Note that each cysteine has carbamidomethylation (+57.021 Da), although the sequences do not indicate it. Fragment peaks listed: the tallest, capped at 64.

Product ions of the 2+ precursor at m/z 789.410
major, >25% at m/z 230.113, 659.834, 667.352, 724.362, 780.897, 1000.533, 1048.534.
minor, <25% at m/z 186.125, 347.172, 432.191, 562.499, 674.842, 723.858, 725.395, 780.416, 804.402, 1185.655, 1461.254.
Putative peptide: GATYGKPVHHGVNQL
Probability: 99%
Competing matches: -
Modifications: none; Calculated monoisotopic mass: 1576.8110 Da; Explained intensity: 88%; Observed mass: 1576.805 Da
Annotation: 186.13 [internal-GK], 230.11 [b3], 432.19 [b5-H2O], 659.83 [b13++], 667.35 [y6], 723.86 [b14++], 724.36 [b14++ isotope], 725.40 [y13++], 780.42 [prec-H2O++], 780.90 [prec-NH3++], 804.40 [y7], 1000.53 [y9], 1048.53 [b10], 1185.66 [y11]

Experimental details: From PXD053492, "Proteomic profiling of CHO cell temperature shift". The sample was sourced from Cricetulus griseus. Sample details: strain: CHO-K1 (monoclonal antibody producing); material: cells; medium: SFM-II; treatment: temperature shift to 31 °C. Enzymatic digestion was performed using trypsin. Spectra were recorded on Orbitrap Eclipse using HCD fragmentation.